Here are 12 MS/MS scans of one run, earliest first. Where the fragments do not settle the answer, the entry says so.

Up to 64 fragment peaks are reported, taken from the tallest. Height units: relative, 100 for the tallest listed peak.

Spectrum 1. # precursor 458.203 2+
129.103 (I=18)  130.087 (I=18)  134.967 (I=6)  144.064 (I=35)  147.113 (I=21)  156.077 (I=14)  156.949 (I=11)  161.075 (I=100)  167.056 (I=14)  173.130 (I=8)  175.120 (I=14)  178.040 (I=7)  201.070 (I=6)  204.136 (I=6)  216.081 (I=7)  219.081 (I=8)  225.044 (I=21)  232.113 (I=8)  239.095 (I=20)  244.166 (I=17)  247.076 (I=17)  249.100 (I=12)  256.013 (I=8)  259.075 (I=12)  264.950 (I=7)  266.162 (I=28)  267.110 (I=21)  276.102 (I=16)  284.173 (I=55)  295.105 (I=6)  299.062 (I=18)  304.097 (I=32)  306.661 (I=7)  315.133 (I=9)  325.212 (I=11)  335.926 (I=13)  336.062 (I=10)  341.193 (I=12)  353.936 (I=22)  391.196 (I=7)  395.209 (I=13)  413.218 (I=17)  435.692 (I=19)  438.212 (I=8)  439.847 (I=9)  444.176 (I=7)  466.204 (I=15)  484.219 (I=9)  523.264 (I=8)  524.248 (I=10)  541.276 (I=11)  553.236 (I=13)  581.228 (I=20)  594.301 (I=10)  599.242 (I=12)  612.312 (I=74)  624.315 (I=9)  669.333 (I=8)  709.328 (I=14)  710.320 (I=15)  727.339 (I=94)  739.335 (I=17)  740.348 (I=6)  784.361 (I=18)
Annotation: y1-H2O 129.103; y1-NH3 130.087; y1 147.113; a1 161.075; internal EH-H2O 249.100; y2-H2O 266.162; internal EH 267.110; a2 276.102; y2 284.173; b2 304.097; y5^2+ 306.661; internal DAQ 315.133; y3-H2O 395.209; y3 413.218; internal DAQE 444.176; internal AQEH 466.204; y4-H2O 523.264; y4-NH3 524.248; y4 541.276; y5-H2O 594.301; y5 612.312; y6-H2O 709.328; y6 727.339
Candidate: [+57.0215]-MDAQEHK (favoured)

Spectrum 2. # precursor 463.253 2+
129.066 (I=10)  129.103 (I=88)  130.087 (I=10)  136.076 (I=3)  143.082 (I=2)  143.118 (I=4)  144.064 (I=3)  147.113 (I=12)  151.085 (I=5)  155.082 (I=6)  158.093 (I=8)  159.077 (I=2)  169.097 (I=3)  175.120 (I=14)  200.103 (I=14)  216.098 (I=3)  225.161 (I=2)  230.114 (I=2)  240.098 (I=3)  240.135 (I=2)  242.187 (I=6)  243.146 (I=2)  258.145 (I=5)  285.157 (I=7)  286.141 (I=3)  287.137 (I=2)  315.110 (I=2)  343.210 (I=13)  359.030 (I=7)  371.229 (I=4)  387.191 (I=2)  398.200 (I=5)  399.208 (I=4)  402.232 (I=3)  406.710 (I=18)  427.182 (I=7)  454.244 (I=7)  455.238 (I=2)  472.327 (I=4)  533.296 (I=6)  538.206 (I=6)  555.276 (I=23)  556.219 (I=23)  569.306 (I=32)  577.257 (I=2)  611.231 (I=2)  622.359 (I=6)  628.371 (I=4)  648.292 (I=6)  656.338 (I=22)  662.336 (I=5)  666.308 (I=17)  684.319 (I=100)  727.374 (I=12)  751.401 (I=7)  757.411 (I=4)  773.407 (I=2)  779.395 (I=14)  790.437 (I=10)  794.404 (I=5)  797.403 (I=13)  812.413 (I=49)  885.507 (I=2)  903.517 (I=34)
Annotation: -
Candidate: unassigned

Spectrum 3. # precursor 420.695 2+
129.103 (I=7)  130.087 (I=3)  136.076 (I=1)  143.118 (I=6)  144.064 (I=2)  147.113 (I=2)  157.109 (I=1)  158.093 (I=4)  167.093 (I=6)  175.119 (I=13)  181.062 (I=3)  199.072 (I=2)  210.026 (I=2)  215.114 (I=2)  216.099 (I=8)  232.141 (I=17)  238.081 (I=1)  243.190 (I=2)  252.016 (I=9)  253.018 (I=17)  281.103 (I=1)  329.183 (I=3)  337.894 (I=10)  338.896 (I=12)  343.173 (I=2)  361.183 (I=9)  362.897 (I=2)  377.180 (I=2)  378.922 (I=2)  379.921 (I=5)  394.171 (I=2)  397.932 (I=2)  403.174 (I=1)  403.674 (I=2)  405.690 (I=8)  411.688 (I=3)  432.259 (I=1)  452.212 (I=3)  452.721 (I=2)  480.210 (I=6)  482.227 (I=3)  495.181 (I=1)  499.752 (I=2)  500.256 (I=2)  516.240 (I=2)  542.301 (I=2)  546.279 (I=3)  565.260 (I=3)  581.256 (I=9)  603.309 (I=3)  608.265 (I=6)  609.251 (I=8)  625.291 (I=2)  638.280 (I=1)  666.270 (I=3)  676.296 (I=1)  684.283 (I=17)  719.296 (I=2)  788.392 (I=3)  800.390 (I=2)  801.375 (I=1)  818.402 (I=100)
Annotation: y1-H2O 157.109; y1-NH3 158.093; y1 175.119; b2-NH3 199.072; y2-NH3 215.114; b2 216.099; y2 232.141; b3 329.183; y3-H2O 343.173; y3 361.183; y6^2+ 377.180; precursor-H2O^2+ 411.688; a4 452.212; b4 480.210; y4-NH3 495.181; a5 581.256; y5-NH3 608.265; b5 609.251; y5 625.291; a6 638.280; b6 666.270
Candidate: SQLEEGR, carrying a sodium ion in place of a proton (+21.982 Da) at an undetermined site (probable)

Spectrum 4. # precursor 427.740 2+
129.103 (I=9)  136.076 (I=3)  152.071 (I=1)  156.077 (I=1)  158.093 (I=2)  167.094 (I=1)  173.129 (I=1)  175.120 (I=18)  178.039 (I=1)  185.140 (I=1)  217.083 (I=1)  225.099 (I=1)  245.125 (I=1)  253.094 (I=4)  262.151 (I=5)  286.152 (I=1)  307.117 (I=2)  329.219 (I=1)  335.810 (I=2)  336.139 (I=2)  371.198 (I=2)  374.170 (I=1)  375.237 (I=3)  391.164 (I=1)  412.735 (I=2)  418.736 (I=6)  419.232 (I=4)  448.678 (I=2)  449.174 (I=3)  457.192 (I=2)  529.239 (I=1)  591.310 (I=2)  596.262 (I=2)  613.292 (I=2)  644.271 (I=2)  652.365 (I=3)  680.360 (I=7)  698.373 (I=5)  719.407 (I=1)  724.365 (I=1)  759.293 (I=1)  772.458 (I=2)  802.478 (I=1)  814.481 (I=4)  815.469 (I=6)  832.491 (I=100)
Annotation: y1-NH3 158.093; y1 175.120; b3 329.219; y6^2+ 371.198; precursor-H2O^2+ 418.736; y5-NH3 596.262; y5 613.292; a6 652.365; b6 680.360; y6-NH3 724.365
Candidate: LKSISER with a sodium ion in place of a proton (+21.982 Da); the site is not settled (probable)

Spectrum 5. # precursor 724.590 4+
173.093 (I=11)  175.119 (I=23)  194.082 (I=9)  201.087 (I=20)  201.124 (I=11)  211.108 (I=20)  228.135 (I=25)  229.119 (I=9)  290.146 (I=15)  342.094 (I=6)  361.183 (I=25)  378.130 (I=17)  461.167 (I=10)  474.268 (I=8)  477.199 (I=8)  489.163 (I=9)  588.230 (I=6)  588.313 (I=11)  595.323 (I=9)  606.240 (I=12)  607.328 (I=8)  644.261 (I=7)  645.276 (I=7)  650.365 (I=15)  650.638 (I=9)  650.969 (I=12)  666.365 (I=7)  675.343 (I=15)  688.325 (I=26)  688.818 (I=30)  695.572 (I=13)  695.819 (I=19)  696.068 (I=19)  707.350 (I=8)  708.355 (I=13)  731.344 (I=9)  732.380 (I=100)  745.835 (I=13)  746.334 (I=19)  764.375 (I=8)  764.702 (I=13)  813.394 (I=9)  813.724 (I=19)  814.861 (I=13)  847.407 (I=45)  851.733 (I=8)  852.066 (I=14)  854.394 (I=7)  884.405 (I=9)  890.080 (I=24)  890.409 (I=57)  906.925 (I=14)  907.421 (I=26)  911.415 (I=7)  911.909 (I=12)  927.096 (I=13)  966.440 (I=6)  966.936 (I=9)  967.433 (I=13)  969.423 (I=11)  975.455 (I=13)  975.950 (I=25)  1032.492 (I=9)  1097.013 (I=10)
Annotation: y1 175.119; b2-NH3 211.108; b2 228.135; internal DDF 378.130; internal DDFV 477.199; b5-NH3 588.230; y5 595.323; y16^3+ 650.638; y16^3+ 13C 650.969; y11^2+ 688.325; y18^3+ 731.344; y6 732.380; y12^2+ 745.835; y12^2+ 13C 746.334; y19^3+ 764.375; y20^3+ 813.394; y20^3+ 13C 813.724; y7 847.407; y21^3+ 851.733; y21^3+ 13C 852.066; y22^3+ 890.080; y22^3+ 13C 890.409; y15^2+ 906.925; y15^2+ 13C 907.421; y16-H2O^2+ 966.440; y16-NH3^2+ 966.936; y16-NH3^2+ 13C 967.433; y16^2+ 975.455; y16^2+ 13C 975.950
Candidate: VQDDFVEIHGKHN[+0.9840]ERQDDHGYISR (probable); VQDDFVEIHGKHNERQ[+0.9840]DDHGYISR (outside chance)
Positional isomers that this scan does not fully resolve.
Theoretical neutral mass: 2894.3332 Da | Explained intensity: 58% | Backbone bonds with an ion: 13 of 23

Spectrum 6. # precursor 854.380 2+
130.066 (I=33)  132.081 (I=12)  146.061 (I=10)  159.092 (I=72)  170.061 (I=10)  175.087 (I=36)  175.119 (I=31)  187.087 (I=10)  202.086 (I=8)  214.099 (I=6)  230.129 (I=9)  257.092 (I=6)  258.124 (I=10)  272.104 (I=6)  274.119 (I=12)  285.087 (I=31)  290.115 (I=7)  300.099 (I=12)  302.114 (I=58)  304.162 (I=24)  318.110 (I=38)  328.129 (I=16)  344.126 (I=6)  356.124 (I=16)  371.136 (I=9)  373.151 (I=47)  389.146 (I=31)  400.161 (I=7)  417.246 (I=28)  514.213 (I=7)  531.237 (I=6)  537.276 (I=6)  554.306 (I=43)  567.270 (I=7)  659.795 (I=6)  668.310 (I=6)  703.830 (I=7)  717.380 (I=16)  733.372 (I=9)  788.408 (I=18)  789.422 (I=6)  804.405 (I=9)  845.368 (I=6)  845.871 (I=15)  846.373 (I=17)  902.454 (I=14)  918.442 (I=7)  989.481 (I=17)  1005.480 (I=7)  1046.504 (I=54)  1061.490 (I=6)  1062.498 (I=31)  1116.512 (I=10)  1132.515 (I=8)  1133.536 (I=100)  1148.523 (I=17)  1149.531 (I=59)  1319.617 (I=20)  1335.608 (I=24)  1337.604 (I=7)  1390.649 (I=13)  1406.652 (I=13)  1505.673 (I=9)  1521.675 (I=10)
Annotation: -
Candidate: not identified

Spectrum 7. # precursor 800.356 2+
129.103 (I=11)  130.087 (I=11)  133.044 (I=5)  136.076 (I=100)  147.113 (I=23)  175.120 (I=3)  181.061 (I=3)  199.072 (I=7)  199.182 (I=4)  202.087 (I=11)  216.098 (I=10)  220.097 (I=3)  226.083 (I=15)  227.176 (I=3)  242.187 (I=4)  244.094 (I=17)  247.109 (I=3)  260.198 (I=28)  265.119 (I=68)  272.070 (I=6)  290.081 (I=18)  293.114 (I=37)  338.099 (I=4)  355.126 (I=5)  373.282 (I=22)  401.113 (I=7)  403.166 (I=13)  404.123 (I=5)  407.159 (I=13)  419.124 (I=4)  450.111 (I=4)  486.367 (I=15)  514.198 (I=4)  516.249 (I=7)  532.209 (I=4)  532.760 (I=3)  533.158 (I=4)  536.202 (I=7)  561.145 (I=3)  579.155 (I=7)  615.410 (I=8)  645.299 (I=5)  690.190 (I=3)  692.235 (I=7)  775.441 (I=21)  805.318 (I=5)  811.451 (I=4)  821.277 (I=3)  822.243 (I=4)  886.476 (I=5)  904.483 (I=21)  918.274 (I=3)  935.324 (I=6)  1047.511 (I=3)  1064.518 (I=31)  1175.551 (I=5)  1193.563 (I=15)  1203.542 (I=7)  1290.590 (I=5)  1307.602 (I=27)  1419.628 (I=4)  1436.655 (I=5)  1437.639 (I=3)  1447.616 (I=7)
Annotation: y1-H2O 129.103; y1-NH3 130.087; Imm-C(cam) 133.044; Imm-Y 136.076; y1 147.113; internal LL-CO 199.182; internal EN-CO 216.098; internal EN-H2O 226.083; internal LL 227.176; y2-H2O 242.187; internal EN 244.094; y2 260.198; a2 265.119; internal EC[+57.0215]-H2O 272.070; internal EC[+57.0215] 290.081; b2 293.114; y3 373.282; internal EC[+57.0215]E-H2O 401.113; internal C[+57.0215]Q[+0.9840]L 403.166; internal NEC[+57.0215] 404.123; b3 407.159; internal EC[+57.0215]E 419.124; internal C[+57.0215]EC[+57.0215] 450.111; y4 486.367; internal C[+57.0215]Q[+0.9840]LL 516.249; internal EC[+57.0215]Q[+0.9840]L 532.209; y8^2+ 532.760; b4 536.202; internal EC[+57.0215]EC[+57.0215] 579.155; y5 615.410; y10-H2O^2+ 645.299; y6 775.441; y7-H2O 886.476; y7 904.483; y8 1064.518; y9-H2O 1175.551; y9 1193.563; y10 1307.602; y11-NH3 1419.628; y11 1436.655
Candidate: YENEC[+57.0215]EC[+57.0215]Q[+0.9840]LLLK (secure)
Theoretical neutral mass: 1598.6956 Da | Explained intensity: 85% | Backbone bonds with an ion: 11 of 11

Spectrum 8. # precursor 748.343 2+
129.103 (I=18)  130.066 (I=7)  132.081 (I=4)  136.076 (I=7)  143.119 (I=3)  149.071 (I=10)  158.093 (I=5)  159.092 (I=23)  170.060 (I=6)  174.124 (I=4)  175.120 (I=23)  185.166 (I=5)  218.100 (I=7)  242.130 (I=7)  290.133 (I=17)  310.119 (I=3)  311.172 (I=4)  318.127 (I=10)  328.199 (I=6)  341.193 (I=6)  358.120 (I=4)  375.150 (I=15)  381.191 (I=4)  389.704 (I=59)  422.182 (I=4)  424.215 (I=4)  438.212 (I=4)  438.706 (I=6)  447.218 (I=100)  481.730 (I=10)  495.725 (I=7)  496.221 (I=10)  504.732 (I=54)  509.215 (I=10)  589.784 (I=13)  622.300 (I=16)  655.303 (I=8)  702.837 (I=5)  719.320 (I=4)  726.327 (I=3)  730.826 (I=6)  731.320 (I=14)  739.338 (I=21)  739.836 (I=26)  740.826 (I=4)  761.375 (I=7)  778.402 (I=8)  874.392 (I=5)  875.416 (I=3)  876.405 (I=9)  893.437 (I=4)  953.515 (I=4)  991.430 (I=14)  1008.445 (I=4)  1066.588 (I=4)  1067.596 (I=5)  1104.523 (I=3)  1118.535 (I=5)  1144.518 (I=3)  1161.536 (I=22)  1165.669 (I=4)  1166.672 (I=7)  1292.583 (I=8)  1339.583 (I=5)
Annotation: y1-NH3 158.093; Imm-W 159.092; y1 175.120; a2 290.133; b2 318.127; b3 375.150; y6-NH3^2+ 381.191; y6^2+ 389.704; y3 422.182; y7-H2O^2+ 438.212; y7-NH3^2+ 438.706; y7^2+ 447.218; y8-H2O^2+ 495.725; y8-NH3^2+ 496.221; y8^2+ 504.732; y4 509.215; y10^2+ 589.784; y5 622.300; y11^2+ 655.303; precursor-H2O^2+ 739.338; precursor-NH3^2+ 739.836; y6-NH3 761.375; y6 778.402; b7 874.392; y7-H2O 875.416; y7-NH3 876.405; y7 893.437; y8-NH3 991.430; y9-NH3 1104.523; b10-NH3 1144.518; b10 1161.536; y11-NH3 1292.583
Candidate: WMGLN[+0.9840]DRLSSC[+57.0215]R (secure)
Theoretical neutral mass: 1494.6708 Da | Explained intensity: 73% | Backbone bonds with an ion: 11 of 11

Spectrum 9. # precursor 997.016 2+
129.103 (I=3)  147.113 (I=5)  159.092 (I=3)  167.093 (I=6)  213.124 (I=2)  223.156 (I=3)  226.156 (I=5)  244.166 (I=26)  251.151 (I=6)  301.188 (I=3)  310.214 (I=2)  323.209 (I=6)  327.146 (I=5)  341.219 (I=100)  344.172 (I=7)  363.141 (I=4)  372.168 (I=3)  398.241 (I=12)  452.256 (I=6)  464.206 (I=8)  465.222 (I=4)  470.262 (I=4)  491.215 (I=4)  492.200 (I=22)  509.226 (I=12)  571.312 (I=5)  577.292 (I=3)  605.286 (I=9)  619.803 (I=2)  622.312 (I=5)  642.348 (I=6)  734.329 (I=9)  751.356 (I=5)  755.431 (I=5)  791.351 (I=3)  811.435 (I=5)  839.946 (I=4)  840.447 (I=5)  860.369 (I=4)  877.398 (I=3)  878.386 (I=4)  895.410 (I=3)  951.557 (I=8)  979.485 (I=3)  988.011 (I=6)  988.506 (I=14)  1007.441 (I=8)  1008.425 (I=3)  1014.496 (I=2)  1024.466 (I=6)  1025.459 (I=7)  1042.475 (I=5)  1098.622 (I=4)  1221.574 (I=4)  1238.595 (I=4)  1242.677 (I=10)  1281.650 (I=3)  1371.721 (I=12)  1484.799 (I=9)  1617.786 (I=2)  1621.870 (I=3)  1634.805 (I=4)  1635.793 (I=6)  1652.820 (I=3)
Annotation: -
Candidate: unidentified

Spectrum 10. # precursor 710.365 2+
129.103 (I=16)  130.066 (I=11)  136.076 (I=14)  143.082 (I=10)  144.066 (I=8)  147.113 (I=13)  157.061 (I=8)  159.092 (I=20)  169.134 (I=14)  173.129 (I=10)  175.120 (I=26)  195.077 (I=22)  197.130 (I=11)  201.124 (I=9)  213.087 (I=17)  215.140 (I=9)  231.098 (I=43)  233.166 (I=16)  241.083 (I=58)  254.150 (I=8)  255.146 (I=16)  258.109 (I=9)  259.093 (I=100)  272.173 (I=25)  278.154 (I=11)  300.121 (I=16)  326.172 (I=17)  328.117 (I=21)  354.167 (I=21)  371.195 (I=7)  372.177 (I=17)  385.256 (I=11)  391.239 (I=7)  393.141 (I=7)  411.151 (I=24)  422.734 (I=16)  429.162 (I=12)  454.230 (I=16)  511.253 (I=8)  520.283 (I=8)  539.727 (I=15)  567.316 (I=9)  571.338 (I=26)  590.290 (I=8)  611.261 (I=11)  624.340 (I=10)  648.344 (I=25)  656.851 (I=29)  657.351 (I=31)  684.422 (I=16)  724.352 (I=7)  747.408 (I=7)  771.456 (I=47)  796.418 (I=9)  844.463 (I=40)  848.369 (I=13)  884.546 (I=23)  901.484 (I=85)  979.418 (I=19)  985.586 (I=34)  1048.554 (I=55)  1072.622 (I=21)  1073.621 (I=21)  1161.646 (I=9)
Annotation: y1-H2O 129.103; y1 147.113; internal PV-CO 169.134; internal PV 197.130; a2 231.098; b2-H2O 241.083; internal GPV 254.150; internal QQ[+0.9840] 258.109; b2 259.093; y2 278.154; b3-H2O 354.167; internal QQ[+0.9840]I 371.195; b3 372.177; y3 391.239; y7^2+ 422.734; internal PVQQ[+0.9840] 454.230; y4 520.283; internal PVQQ[+0.9840]I 567.316; y5 648.344; y6 747.408; y7 844.463; y8 901.484; y9 1048.554; y10 1161.646
Candidate: EEIFGPVQQ[+0.9840]IMK (probable); EEIFGPVQ[+0.9840]QIMK (outside chance)
Positional isomers that this scan does not fully resolve.
Theoretical neutral mass: 1418.7116 Da | Explained intensity: 47% | Backbone bonds with an ion: 10 of 11

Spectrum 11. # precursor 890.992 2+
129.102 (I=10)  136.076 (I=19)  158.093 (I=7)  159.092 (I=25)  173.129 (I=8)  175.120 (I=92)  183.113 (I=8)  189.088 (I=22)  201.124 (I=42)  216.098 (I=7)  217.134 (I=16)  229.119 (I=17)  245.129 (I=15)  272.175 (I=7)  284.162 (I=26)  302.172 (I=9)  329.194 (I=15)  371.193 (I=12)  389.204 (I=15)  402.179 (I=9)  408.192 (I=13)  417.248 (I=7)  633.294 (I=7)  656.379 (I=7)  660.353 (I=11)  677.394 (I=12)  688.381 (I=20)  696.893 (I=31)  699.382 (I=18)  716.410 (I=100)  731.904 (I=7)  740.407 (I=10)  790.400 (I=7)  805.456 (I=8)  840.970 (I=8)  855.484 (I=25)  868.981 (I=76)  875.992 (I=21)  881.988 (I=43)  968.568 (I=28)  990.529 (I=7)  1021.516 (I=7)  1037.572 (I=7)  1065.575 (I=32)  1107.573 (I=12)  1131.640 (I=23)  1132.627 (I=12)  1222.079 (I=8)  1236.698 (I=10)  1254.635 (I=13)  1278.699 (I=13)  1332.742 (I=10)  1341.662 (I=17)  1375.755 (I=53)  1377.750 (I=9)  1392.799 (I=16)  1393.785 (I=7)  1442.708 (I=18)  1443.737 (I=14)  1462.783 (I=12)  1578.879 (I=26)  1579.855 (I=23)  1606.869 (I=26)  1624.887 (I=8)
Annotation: Imm-Y 136.076; y1-NH3 158.093; internal SL-CO 173.129; y1 175.120; internal SL-H2O 183.113; b2 189.088; internal SL 201.124; internal PF-CO 217.134; internal PF 245.129; b3-H2O 284.162; b3 302.172; b4-H2O 371.193; b4 389.204; internal PFY 408.192; y11-NH3^2+ 688.381; y11^2+ 696.893; y6-NH3 699.382; y6 716.410; y12-NH3^2+ 731.904; y12^2+ 740.407; y7-NH3 855.484; precursor-H2O^2+ 881.988; y8-NH3 968.568; b9 1065.575; y9-NH3 1131.640; y10-NH3 1278.699; y11-NH3 1375.755; y12-NH3 1462.783; a14 1578.879; b14 1606.869
Candidate: TSLSPFYLRPPSFLR (probable)
Theoretical neutral mass: 1779.9672 Da | Explained intensity: 63% | Backbone bonds with an ion: 5 of 14

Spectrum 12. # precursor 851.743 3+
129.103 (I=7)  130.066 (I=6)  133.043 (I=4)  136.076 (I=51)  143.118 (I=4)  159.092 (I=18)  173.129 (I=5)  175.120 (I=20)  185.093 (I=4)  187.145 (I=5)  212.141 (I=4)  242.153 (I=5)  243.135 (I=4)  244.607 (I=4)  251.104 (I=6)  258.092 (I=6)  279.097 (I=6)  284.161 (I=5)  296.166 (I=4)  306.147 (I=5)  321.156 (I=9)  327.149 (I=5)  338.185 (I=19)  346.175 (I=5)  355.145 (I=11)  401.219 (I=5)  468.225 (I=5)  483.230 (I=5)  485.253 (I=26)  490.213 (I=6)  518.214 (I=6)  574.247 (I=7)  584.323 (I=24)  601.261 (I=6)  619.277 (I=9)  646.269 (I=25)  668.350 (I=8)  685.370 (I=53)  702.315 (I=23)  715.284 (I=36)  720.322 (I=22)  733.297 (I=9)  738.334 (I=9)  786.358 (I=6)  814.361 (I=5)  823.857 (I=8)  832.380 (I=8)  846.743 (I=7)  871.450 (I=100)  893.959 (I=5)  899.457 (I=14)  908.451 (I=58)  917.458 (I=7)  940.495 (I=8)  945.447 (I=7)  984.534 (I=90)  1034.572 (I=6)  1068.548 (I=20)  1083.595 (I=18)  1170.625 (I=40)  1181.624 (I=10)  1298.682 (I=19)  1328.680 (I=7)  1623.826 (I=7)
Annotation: Imm-C(cam) 133.043; Imm-Y 136.076; Imm-W 159.092; y1 175.120; a2 251.104; internal PC[+57.0215] 258.092; b2 279.097; y2-NH3 321.156; y2 338.185; internal PPC[+57.0215] 355.145; internal LWT 401.219; y3-NH3 468.225; y3 485.253; y4 584.323; b6-H2O 619.277; internal PPC[+57.0215]YQ 646.269; y5 685.370; b7-H2O 720.322; internal PPC[+57.0215]YQS 733.297; b7 738.334; y6 871.450; y14^2+ 908.451; y7 984.534; y8 1083.595; y9 1170.625
Candidate: YN[+0.9840]GSLTTPPC[+57.0215]YQSVLWTVFYR (probable)
Theoretical neutral mass: 2552.2046 Da | Explained intensity: 67% | Backbone bonds with an ion: 11 of 20

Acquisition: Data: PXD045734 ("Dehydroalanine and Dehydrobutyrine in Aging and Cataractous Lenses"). Source organism: Homo sapiens. Sample details: material: lens fiber cells; extract: urea-insoluble fraction. Peptides were produced with trypsin as the protease. The measurements used Q Exactive as the mass spectrometer and HCD for fragmentation.